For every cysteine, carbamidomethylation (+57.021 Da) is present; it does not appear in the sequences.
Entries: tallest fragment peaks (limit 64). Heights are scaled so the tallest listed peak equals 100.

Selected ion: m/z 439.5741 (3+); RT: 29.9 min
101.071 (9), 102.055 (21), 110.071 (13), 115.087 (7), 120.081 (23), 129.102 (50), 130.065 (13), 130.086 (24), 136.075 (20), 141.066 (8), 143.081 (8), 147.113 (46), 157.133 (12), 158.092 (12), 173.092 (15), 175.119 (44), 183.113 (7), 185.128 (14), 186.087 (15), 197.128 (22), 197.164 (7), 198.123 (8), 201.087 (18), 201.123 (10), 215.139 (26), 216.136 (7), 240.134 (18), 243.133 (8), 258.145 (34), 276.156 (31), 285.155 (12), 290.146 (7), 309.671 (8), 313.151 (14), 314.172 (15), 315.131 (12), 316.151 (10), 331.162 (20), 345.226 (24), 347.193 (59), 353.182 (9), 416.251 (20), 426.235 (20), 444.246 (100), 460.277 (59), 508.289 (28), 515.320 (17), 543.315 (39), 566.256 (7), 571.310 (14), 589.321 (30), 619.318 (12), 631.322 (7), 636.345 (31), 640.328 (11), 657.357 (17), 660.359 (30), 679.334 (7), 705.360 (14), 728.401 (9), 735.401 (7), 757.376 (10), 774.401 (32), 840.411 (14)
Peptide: KSDLVNAELAEK
Probability correct: 0.99
Mods: none
Molecular formula: C56H97N15O21
Explained intensity: 71%
Source protein: Zinc finger PHD-type domain-containing protein (TGME49_271740, S8F4U4)
Species: Toxoplasma gondii
Measured neutral mass: 1315.700 Da
Order taken from the database: K1-S2
Peaks accounted for: y1 +K at 147.113, y2 +E at 276.156, y3 +A at 347.193, y4 +L at 460.277, y5 +E at 589.321, y6 +A at 660.359, y7 +N at 774.401, b2 +KS at 216.136, b3 +D at 331.162, b4 +L at 444.246, b5 +V at 543.315, b6 +N at 657.357, b7 +A at 728.401, y1-18 at 129.102, y1-17 at 130.086, y2-18 at 258.145, y5-18 at 571.310, y7-17 at 757.376, b2-18 at 198.123, b3-18 at 313.151, b4-18 at 426.235, b6-17 at 640.328, b8-17 at 840.411, a4 at 416.251, a5 at 515.320, internal LA-28 at 157.133, internal NA-28 at 158.092, internal AE-28 at 173.092, internal LA at 185.128, internal NA at 186.087, internal AE at 201.087, internal EL-28 at 215.139, internal EL at 243.133, internal VNA at 285.155, internal AEL at 314.172, internal NAE at 315.131, internal SDL at 316.151, Imm-E at 102.055

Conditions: The origin of the sample is Toxoplasma gondii ME49. Sample conditions: strain: ME49; extract: in-gel tryptic digest. Cleaved with trypsin. The mass spectrometer used for acquisition was Orbitrap Eclipse.